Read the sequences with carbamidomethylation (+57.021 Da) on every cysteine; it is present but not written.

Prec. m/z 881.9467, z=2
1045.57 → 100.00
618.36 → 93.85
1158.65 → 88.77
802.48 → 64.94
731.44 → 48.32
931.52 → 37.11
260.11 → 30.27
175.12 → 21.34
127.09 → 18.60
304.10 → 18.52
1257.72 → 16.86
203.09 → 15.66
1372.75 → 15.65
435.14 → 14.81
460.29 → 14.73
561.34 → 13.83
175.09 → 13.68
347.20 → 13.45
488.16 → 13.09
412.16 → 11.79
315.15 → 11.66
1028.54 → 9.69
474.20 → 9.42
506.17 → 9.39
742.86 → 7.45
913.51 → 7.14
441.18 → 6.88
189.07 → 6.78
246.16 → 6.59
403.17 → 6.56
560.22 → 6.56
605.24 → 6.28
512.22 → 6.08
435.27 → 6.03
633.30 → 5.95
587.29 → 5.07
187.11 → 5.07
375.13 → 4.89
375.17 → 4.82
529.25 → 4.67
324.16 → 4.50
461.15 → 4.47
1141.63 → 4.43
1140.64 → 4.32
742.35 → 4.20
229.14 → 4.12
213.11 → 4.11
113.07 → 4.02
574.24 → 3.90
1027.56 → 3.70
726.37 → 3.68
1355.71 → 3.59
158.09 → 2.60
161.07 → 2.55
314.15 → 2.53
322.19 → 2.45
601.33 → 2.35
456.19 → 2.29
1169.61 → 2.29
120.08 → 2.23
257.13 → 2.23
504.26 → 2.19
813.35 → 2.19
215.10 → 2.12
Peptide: AMGMDVLNEAIGTLTAR
P(correct): 99%
Alternatives: n/a
Calculated monoisotopic mass: 1761.8753 Da; From protein: Amyloid-beta A4 precursor protein-binding family B member 3 (APBB3, O95704); Residues: 304-320; Species: Homo sapiens; Observed mass: 1761.879 Da
Peaks accounted for:
m/z 175.12: y1+
m/z 246.16: y2+
m/z 347.20: y3+
m/z 460.29: y4+
m/z 561.34: y5+
m/z 618.36: y6+
m/z 731.44: y7+
m/z 802.48: y8+
m/z 931.52: y9+
m/z 1045.57: y10+
m/z 1158.65: y11+
m/z 1257.72: y12+
m/z 1372.75: y13+
m/z 203.09: b2+
m/z 260.11: b3+
m/z 506.17: b5+
m/z 605.24: b6+
m/z 158.09: y1-NH3+
m/z 601.33: y6-NH3+
m/z 913.51: y9-H2O+
m/z 1027.56: y10-H2O+
m/z 1028.54: y10-NH3+
m/z 1140.64: y11-H2O+
m/z 1141.63: y11-NH3+
m/z 1355.71: y13-NH3+
m/z 488.16: b5-H2O+
m/z 175.09: a2+
m/z 161.07: MG-CO internal
m/z 187.11: DV-CO internal
m/z 189.07: MG internal
m/z 215.10: DV internal
m/z 304.10: GMD internal
m/z 403.17: GMDV internal
m/z 435.14: MGMD internal

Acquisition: Biological source: Homo sapiens. Digestion enzyme: trypsin. Fragmented using HCD.